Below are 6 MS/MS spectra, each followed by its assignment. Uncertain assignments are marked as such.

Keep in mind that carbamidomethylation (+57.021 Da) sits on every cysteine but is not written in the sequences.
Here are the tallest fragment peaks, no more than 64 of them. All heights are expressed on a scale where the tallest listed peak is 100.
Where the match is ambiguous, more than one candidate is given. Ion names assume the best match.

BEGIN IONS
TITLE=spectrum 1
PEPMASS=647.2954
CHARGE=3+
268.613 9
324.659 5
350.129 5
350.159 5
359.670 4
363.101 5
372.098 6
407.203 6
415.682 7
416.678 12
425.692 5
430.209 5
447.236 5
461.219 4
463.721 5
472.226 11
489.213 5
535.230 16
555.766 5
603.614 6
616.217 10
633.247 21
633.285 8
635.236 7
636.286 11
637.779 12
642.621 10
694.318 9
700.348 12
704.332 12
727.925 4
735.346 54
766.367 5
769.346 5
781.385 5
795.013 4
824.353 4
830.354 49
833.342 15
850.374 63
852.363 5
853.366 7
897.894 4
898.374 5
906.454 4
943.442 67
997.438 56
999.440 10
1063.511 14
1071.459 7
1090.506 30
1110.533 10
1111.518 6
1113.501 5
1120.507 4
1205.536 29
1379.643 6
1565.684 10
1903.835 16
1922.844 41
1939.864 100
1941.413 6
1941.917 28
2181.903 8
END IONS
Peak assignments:
| m/z | ion |
|---|---|
| 535.230 | y4 |
| 735.346 | y6 |
| 850.374 | y7 |
| 425.692 | y7 2+ |
| 633.285 | y12 2+ |
| 1090.506 | b12 |
| 1205.536 | b13 |
| 359.670 | y6-NH3 2+ |
| 833.342 | y7-NH3 |
| 416.678 | y7-H2O 2+ |
| 1939.864 | prec |
Best candidate: ESQGSVSSAGSLDLSEACR
ID confidence: 60%
Could also be: none in contention
Observed mass: 1938.864 Da

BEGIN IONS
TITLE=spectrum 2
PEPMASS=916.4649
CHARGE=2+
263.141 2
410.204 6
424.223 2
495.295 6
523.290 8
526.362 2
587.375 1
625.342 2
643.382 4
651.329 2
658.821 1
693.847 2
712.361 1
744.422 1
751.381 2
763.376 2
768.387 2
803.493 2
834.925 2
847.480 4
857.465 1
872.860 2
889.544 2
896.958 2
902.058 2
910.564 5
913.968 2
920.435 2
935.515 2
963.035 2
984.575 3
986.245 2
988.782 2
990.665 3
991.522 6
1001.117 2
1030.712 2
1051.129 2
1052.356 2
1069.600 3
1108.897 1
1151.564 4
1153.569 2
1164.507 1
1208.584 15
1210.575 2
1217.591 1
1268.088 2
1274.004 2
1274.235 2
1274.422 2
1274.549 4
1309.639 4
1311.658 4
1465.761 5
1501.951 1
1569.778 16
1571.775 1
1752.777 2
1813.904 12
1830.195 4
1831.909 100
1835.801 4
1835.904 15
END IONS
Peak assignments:
| m/z | ion |
|---|---|
| 643.382 | y6 |
| 847.480 | y8 |
| 991.522 | y10 |
| 1151.564 | y11 |
| 1208.584 | y12 |
| 1309.639 | y13 |
| 1569.778 | y15 |
| 834.925 | y16 2+ |
| 263.141 | b2 |
| 410.204 | b3 |
| 523.290 | b4 |
| 495.295 | a4 |
| 1831.909 | prec |
Best candidate: YVFITGCGSGFGNLLAR
ID confidence: 99%
Could also be: none in contention
Formula: C83H126N22O23S
Monoisotopic mass: 1830.9087 Da
Explained intensity: 58%
Species: Mus musculus
Observed mass: 1830.915 Da

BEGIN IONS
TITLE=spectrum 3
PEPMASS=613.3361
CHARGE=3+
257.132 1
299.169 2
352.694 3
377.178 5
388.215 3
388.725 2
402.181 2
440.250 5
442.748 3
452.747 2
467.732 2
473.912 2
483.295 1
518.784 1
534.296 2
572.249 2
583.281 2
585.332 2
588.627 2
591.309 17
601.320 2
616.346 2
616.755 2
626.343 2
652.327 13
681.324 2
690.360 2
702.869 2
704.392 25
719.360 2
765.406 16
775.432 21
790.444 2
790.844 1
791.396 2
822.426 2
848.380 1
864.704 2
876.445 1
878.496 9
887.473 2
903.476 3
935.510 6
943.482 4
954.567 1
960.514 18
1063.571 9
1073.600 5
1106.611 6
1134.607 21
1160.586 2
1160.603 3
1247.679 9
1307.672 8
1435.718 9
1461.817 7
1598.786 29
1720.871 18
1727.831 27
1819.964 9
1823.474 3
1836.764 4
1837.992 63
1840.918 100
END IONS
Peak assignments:
| m/z | ion |
|---|---|
| 775.432 | y6 |
| 388.215 | y6 2+ |
| 903.476 | y7 |
| 1073.600 | y9 |
| 1160.603 | y10 |
| 765.406 | b6 |
| 935.510 | b8 |
| 1063.571 | b9 |
| 1837.992 | prec |
Best candidate: QWLHLSAVQCLAKQR
ID confidence: 80%
Could also be: none in contention
Observed mass: 1836.986 Da

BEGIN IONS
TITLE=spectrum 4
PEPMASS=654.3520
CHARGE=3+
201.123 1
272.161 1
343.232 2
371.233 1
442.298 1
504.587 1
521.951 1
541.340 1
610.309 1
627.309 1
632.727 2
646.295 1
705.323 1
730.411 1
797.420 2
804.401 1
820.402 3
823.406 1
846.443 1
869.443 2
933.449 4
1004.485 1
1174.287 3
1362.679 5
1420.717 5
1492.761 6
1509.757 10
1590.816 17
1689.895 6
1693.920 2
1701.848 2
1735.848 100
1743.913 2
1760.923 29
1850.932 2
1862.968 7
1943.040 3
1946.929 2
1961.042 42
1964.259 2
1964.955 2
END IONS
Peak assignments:
| m/z | ion |
|---|---|
| 1420.717 | y13 |
| 1590.816 | y15 |
| 1689.895 | y16 |
| 1760.923 | y17 |
| 201.123 | b2 |
| 272.161 | b3 |
| 371.233 | b4 |
| 541.340 | b6 |
| 1701.848 | b17 |
| 1743.913 | y17-NH3 |
| 343.232 | a4 |
| 1961.042 | prec |
Best candidate: VTAVVALQEGHSLSHGDLK
ID confidence: 90%
Could also be: none in contention
Formula: C85H141N25O28
Monoisotopic mass: 1960.0378 Da
Explained intensity: 39%
Species: Mus musculus
Observed mass: 1960.034 Da

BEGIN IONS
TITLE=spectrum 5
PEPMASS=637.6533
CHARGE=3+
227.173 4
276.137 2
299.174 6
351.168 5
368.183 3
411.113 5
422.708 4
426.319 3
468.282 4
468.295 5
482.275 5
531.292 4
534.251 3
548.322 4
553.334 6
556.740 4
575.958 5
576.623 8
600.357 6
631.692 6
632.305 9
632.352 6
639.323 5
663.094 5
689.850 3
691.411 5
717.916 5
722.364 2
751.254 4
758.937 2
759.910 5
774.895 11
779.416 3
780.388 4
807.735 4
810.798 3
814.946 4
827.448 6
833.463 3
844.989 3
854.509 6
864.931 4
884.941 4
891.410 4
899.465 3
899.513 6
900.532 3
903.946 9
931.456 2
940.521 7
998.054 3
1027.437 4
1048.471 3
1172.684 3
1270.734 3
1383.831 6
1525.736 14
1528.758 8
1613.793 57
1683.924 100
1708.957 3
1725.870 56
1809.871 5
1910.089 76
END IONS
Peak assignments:
| m/z | ion |
|---|---|
| 468.295 | y4 |
| 827.448 | y7 |
| 940.521 | y8 |
| 689.850 | y11 2+ |
| 1525.736 | y12 |
| 1725.870 | y14 |
| 299.174 | b3 |
Best candidate: NAISFQM(+15.99)YLDIMHALK
ID confidence: 90%
Could also be: none in contention
Formula: C86H135N21O24S2
Monoisotopic mass: 1909.9430 Da
Explained intensity: 17%
Species: Mus musculus
Observed mass: 1909.938 Da

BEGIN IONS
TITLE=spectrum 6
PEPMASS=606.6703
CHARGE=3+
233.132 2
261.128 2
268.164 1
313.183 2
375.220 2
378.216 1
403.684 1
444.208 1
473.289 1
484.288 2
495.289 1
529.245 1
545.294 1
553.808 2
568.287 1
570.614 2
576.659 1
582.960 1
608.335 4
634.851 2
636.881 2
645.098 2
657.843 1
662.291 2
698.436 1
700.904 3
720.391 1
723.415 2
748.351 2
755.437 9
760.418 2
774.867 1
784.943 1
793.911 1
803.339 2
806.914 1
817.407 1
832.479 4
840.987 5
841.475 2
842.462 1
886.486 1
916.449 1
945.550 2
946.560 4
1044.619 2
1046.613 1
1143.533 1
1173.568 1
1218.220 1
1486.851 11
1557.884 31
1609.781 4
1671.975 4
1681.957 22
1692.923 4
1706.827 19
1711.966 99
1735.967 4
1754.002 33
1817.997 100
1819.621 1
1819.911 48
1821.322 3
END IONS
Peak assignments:
| m/z | ion |
|---|---|
| 832.479 | y7 |
| 945.550 | y8 |
| 473.289 | y8 2+ |
| 1044.619 | y9 |
| 1486.851 | y13 |
| 1557.884 | y14 |
| 261.128 | b2 |
| 529.245 | b5-H2O |
| 233.132 | a2 |
| 1817.997 | prec |
Best candidate: M(+15.99)LASQNIVLILCGNKK
ID confidence: 90%
Could also be: none in contention
Formula: C78H140N22O23S2
Monoisotopic mass: 1816.9903 Da
Explained intensity: 33%
Species: Mus musculus
Observed mass: 1816.989 Da

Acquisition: The sample material stems from Mus musculus. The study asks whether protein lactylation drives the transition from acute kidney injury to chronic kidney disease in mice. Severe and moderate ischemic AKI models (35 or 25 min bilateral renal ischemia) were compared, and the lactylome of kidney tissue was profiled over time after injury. Digestion enzyme: trypsin. Measurements were performed with timsTOF Pro as the instrument. Fragments with a clear isotope pattern were recalculated as singly charged ions.